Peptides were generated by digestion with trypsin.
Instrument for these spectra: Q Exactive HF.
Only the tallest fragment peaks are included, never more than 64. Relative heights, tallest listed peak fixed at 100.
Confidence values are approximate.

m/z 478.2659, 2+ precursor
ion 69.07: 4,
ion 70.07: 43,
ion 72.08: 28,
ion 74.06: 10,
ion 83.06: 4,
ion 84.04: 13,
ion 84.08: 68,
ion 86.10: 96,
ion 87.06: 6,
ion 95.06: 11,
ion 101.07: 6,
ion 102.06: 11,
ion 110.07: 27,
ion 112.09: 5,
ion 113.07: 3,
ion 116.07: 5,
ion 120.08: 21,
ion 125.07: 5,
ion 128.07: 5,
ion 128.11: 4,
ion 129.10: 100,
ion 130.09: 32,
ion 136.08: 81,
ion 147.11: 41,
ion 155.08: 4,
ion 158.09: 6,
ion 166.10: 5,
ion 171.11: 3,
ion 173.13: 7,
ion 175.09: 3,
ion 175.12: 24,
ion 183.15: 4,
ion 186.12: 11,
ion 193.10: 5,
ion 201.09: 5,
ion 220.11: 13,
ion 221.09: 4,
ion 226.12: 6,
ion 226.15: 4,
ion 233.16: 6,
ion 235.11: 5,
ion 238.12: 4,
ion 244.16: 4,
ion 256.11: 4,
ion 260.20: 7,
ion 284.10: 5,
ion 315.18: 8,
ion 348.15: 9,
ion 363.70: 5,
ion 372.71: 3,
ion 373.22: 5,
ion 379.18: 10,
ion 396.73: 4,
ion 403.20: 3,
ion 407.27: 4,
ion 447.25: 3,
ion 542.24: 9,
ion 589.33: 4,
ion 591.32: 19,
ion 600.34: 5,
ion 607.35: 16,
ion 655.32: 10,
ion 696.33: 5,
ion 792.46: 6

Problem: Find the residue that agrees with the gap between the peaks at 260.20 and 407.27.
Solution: The spacing comes out at 147.07. That corresponds to phenylalanine (F), residue mass 147.07.

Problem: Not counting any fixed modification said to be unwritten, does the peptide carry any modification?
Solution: Nope.

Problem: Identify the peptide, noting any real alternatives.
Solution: YGKAEFIK
Confidence: high

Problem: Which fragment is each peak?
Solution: 84.04 imm. E-H2O, 84.08 imm. K-NH3, 86.10 imm. L/I, 102.06 imm. E, 120.08 imm. F, 129.10 y1-H2O, 130.09 y1-NH3, 136.08 imm. Y, 147.11 y1, 193.10 a2, 221.09 b2, 260.20 y2, 348.15 int. AEF, 396.73 y7^2, 403.20 b4-NH3, 407.27 y3, 589.33 y5-H2O, 607.35 y5, 696.33 b6, 792.46 y7